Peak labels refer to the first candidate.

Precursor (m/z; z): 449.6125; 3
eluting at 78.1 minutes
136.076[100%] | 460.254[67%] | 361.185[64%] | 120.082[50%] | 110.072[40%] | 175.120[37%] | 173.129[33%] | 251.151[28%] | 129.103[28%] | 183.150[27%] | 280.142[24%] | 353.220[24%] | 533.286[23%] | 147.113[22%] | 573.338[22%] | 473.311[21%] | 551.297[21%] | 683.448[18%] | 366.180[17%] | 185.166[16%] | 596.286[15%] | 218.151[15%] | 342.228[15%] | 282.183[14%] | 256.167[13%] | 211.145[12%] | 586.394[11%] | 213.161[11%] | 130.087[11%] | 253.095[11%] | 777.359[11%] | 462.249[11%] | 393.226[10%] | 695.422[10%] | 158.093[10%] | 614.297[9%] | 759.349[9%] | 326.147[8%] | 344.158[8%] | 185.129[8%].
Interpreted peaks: imm H 110.072 | y1-H2O 129.103 | y1-NH3 130.087 | y1 147.113 | y2 218.151 | internal IAA 256.167 | b3 280.142 | internal AIP 282.183 | y7++ 342.228 | internal PIAA 353.220 | b4 393.226 | b5-H2O 462.249 | y5 473.311 | b6-H2O 533.286 | b6 551.297 | y6 586.394 | y7 683.448
What it could be: {"AAHLSAIPIAAIAK": "99%"}
Modified residues: none
Chemical formula: C62H107N17O16
Theoretical neutral mass: 1345.8082 Da
Error: +5.6 ppm
Explained intensity: 36%
Bonds covered: 8 of 13
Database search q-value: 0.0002
Protein: Phosphotransferase (GLK1, Q59TZ8)
Location: 390-403
Organism: Candida albicans
Precursor neutral mass: 1345.816 Da
Probably co-isolated: LHDFTYLVGER, 3+, precursor 450.57. Ions: y1 175.120 | b2 251.151 | y3 361.185 | b3 366.180 | y4 460.254 | y5 573.338 | b5 614.297 | b6 777.359

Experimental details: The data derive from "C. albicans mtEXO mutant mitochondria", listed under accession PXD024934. The sample originates from Candida albicans. Experimental condition: material: isolated mitochondria; extract: FASP trypsin digest. The peptides come from proteins digested with trypsin. Setup: LTQ Orbitrap Elite, HCD.